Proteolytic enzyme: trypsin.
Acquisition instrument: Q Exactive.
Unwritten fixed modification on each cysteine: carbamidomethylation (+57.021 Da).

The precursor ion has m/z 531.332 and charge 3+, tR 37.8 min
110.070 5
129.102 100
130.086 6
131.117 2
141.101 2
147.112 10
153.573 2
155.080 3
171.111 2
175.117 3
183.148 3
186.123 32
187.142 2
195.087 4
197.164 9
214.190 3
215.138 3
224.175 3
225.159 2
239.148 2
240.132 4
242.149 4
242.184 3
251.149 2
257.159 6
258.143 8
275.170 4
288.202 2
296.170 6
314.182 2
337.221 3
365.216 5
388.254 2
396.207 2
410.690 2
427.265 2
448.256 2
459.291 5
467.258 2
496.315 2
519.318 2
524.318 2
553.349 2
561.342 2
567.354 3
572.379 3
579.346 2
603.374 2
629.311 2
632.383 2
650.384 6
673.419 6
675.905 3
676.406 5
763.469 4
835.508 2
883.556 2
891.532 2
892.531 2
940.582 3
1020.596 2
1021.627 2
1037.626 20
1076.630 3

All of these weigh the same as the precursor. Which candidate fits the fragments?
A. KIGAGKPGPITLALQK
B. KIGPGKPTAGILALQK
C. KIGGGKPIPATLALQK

A
The b and y ions that match come to 14 for A, 8 for B and 10 for C.

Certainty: secure
Fragment annotation: 147.112 y1, 275.170 y2, 388.254 y3, 459.291 y4, 572.379 y5, 673.419 y6, 883.556 y8, 940.582 y9, 1037.626 y10, 519.318 y10++, 675.905 y14++, 242.184 b2, 427.265 b5, 567.354 b12++, 129.102 y1-H2O, 130.086 y1-NH3, 257.159 y2-H2O, 258.143 y2-NH3, 1020.596 y10-NH3, 224.175 b2-H2O, 225.159 b2-NH3, 141.101 b3-H2O++, 214.190 a2, 242.149 int IGA, 314.182 int GAGK, 365.216 int PGPI, 579.346 int PGPITL, 676.406 y14++ isotope